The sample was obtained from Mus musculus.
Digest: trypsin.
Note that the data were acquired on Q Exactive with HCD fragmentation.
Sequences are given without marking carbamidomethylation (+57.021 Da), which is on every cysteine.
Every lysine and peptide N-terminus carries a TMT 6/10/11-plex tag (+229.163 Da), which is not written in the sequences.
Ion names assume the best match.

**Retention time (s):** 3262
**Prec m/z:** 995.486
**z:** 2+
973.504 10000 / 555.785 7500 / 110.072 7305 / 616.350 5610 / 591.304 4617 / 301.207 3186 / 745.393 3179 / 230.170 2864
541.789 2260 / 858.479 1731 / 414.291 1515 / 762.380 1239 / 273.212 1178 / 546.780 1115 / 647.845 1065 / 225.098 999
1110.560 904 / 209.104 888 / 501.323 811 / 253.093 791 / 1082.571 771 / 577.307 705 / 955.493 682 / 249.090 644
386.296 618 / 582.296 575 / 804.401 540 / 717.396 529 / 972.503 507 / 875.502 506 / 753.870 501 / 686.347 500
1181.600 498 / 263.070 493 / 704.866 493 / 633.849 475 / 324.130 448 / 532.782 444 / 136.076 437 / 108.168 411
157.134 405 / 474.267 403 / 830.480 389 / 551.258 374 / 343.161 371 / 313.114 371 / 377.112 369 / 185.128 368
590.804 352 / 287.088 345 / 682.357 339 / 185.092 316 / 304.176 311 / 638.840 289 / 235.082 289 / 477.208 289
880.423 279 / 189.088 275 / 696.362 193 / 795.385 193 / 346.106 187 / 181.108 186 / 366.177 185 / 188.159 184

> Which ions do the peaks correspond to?
110.072 -> immonium H | 157.134 -> internal AL-CO | 181.108 -> internal HA-CO | 185.128 -> internal AL | 189.088 -> internal TS | 209.104 -> internal HA | 225.098 -> internal DH-CO | 230.170 -> intact tag | 249.090 -> internal M[Oxidation]T | 253.093 -> internal DH | 263.070 -> internal DM[Oxidation] | 273.212 -> a1 | 301.207 -> b1 | 324.130 -> internal DHA | 343.161 -> internal LND | 366.177 -> internal LDH | 377.112 -> internal NDM[Oxidation] | 386.296 -> a2 | 414.291 -> b2 | 501.323 -> b3 | 546.780 -> b8-H2O++ | 555.785 -> b8++ | 582.296 -> b9-H2O++ | 591.304 -> b9++ | 616.350 -> b4 | 638.840 -> b10-H2O++ | 647.845 -> b10++ | 704.866 -> b11++ | 717.396 -> a5 | 745.393 -> b5 | 753.870 -> b12-NH3++ | 762.380 -> b12++ | 830.480 -> a6 | 858.479 -> b6 | 955.493 -> b7-H2O | 973.504 -> b7 | 1082.571 -> a8 | 1110.560 -> b8 | 1181.600 -> b9

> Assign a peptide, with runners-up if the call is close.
{"AISDELDHALNDM[Oxidation]TSI": "99%"}

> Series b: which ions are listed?
b1, b2, b3, b4, b5, b6, b7, b8, b9, b10, b11 and b12.

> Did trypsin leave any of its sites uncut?
The peptide contains none.